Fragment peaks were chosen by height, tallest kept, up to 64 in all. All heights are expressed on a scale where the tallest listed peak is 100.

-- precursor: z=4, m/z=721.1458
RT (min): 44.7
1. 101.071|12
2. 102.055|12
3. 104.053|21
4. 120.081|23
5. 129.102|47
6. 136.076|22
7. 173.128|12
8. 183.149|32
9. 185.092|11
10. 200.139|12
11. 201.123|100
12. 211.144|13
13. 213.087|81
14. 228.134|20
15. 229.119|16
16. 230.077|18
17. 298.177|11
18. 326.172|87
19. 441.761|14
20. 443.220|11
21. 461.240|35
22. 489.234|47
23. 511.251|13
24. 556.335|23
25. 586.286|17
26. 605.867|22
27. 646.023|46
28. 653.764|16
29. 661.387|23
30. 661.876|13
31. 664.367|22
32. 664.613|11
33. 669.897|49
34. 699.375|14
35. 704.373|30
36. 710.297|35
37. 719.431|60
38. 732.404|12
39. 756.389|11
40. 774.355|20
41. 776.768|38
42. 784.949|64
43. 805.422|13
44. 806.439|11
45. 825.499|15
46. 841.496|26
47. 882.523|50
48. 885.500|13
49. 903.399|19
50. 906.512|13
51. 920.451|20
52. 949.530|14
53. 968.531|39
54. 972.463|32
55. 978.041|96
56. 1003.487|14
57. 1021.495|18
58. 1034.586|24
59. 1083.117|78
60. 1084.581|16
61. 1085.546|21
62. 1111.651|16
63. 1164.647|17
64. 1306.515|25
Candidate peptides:
1) DIPDIYPIGSEIMVQVTKGPIGTKGPR (99%)
Mods: none | Calculated monoisotopic mass: 2880.5419 Da | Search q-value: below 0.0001 | Protein: Ribonuclease G (Amuc_0541, B2UP09) | Location: 103-129 | Measured neutral mass: 2880.554 Da
Matched peaks:
1. 101.071|12 [Q immonium]
2. 102.055|12 [E immonium]
3. 104.053|21 [M immonium]
4. 120.081|23 [unassigned]
5. 129.102|47 [unassigned]
6. 136.076|22 [Y immonium]
7. 173.128|12 [unassigned]
8. 183.149|32 [internal-IP-CO]
9. 185.092|11 [internal-PD-CO]
10. 200.139|12 [internal-VQ-CO]
11. 201.123|100 [a2]
12. 211.144|13 [internal-IP]
13. 213.087|81 [internal-PD]
14. 228.134|20 [internal-VQ]
15. 229.119|16 [b2]
16. 230.077|18 [unassigned]
17. 298.177|11 [a3]
18. 326.172|87 [b3]
19. 441.761|14 [y9^2]
20. 443.220|11 [unassigned]
21. 461.240|35 [unassigned]
22. 489.234|47 [internal-PDIY]
23. 511.251|13 [unassigned]
24. 556.335|23 [y11^2]
25. 586.286|17 [internal-PDIYP]
26. 605.867|22 [y12^2]
27. 646.023|46 [unassigned]
28. 653.764|16 [unassigned]
29. 661.387|23 [y13-NH3^2]
30. 661.876|13 [unassigned]
31. 664.367|22 [unassigned]
32. 664.613|11 [unassigned]
33. 669.897|49 [y13^2]
34. 699.375|14 [internal-PDIYPI]
35. 704.373|30 [unassigned]
36. 710.297|35 [unassigned]
37. 719.431|60 [y14^2]
38. 732.404|12 [unassigned]
39. 756.389|11 [unassigned]
40. 774.355|20 [unassigned]
41. 776.768|38 [y22^3]
42. 784.949|64 [y15^2]
43. 805.422|13 [unassigned]
44. 806.439|11 [unassigned]
45. 825.499|15 [y8]
46. 841.496|26 [y16^2]
47. 882.523|50 [y9]
48. 885.500|13 [unassigned]
49. 903.399|19 [unassigned]
50. 906.512|13 [unassigned]
51. 920.451|20 [unassigned]
52. 949.530|14 [y18^2]
53. 968.531|39 [unassigned]
54. 972.463|32 [unassigned]
55. 978.041|96 [y19^2]
56. 1003.487|14 [unassigned]
57. 1021.495|18 [unassigned]
58. 1034.586|24 [y20^2]
59. 1083.117|78 [y21^2]
60. 1084.581|16 [unassigned]
61. 1085.546|21 [unassigned]
62. 1111.651|16 [y11]
63. 1164.647|17 [y22^2]
64. 1306.515|25 [unassigned]
Probably mixed in: TARDFLTDTVDNIICDNAETTEHMR, charge 4, m/z 721.09; its peaks: 443.220 = y3, 704.373 = b6, 774.355 = y6, 805.422 = b7, 903.399 = y7, 920.451 = b8, 1021.495 = b9, 1306.515 = y11

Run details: Biological source: Akkermansia muciniphila ATCC BAA-835. Conditions of this sample: strain: MucT (ATCC BAA-835); material: cells; medium: basal medium; treatment: vehicle control; time: 12 h. Cleavage enzyme: trypsin. MS instrument: Orbitrap Exploris 480 | fragmentation: HCD.